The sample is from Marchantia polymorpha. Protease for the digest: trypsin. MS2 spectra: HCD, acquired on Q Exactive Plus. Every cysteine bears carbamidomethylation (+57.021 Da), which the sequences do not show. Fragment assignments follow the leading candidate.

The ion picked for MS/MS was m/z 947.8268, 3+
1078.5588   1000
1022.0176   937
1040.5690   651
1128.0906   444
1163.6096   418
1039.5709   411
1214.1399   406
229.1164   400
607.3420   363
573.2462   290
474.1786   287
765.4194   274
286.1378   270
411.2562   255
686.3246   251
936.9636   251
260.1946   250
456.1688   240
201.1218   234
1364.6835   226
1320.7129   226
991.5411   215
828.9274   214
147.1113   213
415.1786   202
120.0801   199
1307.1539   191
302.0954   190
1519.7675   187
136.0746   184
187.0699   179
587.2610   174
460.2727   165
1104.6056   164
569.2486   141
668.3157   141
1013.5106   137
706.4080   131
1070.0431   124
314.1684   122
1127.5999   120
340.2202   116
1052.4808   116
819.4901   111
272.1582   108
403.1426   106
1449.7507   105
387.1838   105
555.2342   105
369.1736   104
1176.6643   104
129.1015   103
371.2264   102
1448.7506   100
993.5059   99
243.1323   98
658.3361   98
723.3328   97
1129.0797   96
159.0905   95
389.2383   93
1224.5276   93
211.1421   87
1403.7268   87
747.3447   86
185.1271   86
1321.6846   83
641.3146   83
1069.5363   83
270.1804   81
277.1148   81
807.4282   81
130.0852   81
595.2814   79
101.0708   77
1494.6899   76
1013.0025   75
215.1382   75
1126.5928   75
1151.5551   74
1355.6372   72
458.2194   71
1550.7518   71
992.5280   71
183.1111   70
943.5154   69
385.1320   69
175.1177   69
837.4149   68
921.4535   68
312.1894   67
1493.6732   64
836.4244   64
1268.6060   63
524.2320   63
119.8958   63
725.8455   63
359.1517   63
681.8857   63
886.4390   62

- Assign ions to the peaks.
  147.1113: y1 +K, 260.1946: y2 +I, 389.2383: y3 +E, 460.2727: y4 +A, 607.3420: y5 +F, 706.4080: y6 +V, 819.4901: y7 +I, 991.5411: y9 +GD, 1448.7506: y13, 828.9274: y15(2+) +HA, 886.4390: y16(2+) +D, 936.9636: y17(2+) +T, 993.5059: y18(2+) +I, 1022.0176: y19(2+) +G, 1078.5588: y20(2+) +I, 1128.0906: y21(2+) +V, 1163.6096: y22(2+) +A, 1214.1399: y23(2+) +T, 1307.1539: y25(2+) +GE, 1364.6835: y26(2+) +D, 229.1164: b2 +ID, 286.1378: b3 +G, 415.1786: b4 +E, 587.2610: b6 +TA, 686.3246: b7 +V, 129.1015: y1-H2O, 130.0852: y1-NH3, 371.2264: y3-H2O, 1013.0025: y19-H2O(2+), 1013.5106: y19-NH3(2+), 1070.0431: y20-NH3(2+), 569.2486: b6-H2O, 668.3157: b7-H2O, 201.1218: a2, 387.1838: a4, 658.3361: a7, 187.0699: GE internal, 215.1382: IT internal, 243.1323: EL internal, 270.1804: VIG internal, 272.1582: TAV internal, 302.0954: DGE internal, 314.1684: AEI internal, 359.1517: GETA internal, 403.1426: DGET internal, 458.2194: QSEL internal, 101.0708: Q immonium, 120.0801: F immonium, 1449.7507: y13 M+1

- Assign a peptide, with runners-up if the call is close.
  IDGETAVIGITDHAQSELGDIVFAEIK (99%)